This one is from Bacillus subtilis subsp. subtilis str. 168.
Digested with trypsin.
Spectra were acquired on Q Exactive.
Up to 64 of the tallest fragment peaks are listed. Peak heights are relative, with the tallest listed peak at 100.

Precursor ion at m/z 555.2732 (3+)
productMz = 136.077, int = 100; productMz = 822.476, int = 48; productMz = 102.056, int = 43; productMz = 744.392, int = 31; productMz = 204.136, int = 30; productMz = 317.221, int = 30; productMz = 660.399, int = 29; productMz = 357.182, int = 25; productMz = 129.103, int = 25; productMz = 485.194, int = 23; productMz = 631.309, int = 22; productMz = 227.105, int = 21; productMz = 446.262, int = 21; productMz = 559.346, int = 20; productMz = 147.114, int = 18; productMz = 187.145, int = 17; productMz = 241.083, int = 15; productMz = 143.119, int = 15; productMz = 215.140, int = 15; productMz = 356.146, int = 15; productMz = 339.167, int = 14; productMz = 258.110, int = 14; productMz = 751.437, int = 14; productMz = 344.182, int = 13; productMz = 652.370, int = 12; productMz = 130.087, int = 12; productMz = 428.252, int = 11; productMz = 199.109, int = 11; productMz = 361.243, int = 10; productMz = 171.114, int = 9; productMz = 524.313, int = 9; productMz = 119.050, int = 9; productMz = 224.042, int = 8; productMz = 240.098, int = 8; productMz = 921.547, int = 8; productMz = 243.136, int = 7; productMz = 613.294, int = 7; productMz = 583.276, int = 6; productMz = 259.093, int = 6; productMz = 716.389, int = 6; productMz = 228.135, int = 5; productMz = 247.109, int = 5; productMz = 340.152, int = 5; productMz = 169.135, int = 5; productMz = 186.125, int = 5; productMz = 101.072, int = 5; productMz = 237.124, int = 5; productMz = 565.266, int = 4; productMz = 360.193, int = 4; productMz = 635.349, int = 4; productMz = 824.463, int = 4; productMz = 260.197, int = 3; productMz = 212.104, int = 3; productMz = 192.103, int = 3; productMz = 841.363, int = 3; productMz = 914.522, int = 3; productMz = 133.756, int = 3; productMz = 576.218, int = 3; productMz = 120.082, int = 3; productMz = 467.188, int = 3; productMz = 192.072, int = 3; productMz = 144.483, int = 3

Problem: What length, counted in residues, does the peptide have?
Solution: Number of residues: 14.

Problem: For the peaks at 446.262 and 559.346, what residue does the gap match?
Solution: The spacing comes out at 113.084. That corresponds to leucine or isoleucine (L/I), residue mass 113.084.

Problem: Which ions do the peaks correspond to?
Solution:
y1 +K 147.114
y2 +G 204.136
y3 +L 317.221
y4 +E 446.262
y5 +I 559.346
y6 +T 660.399
b2 +QE 258.110
b3 +V 357.182
b5 +PE 583.276
b7 +EE 841.363
y1-H2O 129.103
y1-NH3 130.087
y2-H2O 186.125
y4-H2O 428.252
b2-H2O 240.098
b2-NH3 241.083
b3-H2O 339.167
b3-NH3 340.152
b5-H2O 565.266
a1 101.072
LG-CO internal 143.119
LG internal 171.114
TI-CO internal 187.145
PE-CO internal 199.109
TI internal 215.140
PE internal 227.105
IE internal 243.136
EE internal 259.093
TIE internal 344.182
PEE internal 356.146
PEEE internal 485.194
imm E 102.056
imm Y 136.077

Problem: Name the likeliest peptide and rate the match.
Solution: QEVPEEEYTIELGK
Match probability: 99%